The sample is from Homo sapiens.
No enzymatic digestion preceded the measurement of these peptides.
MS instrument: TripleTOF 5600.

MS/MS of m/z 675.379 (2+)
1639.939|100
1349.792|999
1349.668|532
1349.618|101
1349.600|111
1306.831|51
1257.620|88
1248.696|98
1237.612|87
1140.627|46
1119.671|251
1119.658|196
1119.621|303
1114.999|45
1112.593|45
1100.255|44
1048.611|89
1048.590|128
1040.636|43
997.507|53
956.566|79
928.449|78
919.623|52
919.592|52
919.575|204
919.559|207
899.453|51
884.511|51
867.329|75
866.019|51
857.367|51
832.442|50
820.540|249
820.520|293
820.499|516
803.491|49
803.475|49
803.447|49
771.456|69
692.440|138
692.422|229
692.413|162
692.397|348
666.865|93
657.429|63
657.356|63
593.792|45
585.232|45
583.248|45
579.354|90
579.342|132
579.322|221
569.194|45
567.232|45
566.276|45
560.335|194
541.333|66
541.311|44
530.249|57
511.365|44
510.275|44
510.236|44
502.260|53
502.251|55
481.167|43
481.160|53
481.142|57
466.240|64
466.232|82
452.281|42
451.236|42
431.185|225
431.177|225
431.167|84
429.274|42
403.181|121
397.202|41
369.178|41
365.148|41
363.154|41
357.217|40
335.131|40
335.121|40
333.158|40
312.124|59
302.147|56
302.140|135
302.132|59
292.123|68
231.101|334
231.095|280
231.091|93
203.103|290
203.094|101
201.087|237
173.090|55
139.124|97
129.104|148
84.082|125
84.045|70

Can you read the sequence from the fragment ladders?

The precursor, m/z 675.379 with charge state 2+, has neutral mass 1348.743 Da.

y ladder, starting at 19.018 for water plus a proton, read from the C-terminus:
y? 466.240: +447.222 = a gap of unknown composition
y? 579.322: +113.082 = L/I
y? 692.413: +113.091 = L/I
y? 820.499: +128.086 = K
y? 919.575: +99.076 = V
y? 1048.611: +129.036 = E
y? 1119.658: +71.047 = A
y? 1248.696: +129.038 = E
Going from the last y ion to the whole peptide (MH+): 101.05 = T

Start at 1.007 (a proton) and follow the b series from the N-terminus:
b2 231.095: +230.088 = possibly E + T (order not shown)
b3 302.132: +71.037 = A
b4 431.177: +129.045 = E
b5 530.249: +99.072 = V
b? 884.511: +354.262 = a gap of unknown composition
Whole peptide (MH+, less water) minus the last b ion: 447.23 = a gap of unknown composition

Reading, N- to C-terminus: TEAEVKLL<gap 447.222> (unresolved stretches are given as masses). Leu and Ile weigh the same, so both are written L.

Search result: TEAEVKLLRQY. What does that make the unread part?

RQY weighs 447.223, for the gap of 447.222.
Peptide mass: 1348.735 Da (calculated).

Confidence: 99%
Fragment matches:
84.045  immonium E-H2O
84.082  immonium K-NH3
203.103  a2
231.095  b2
302.132  b3
403.181  a4
431.177  b4
466.240  y3
502.251  a5
530.249  b5
560.335  y9++
579.322  y4
666.865  parent-NH3++
692.413  y5
803.475  y6-NH3
820.499  y6
884.511  b8
919.575  y7
1048.611  y8
1119.658  y9
1248.696  y10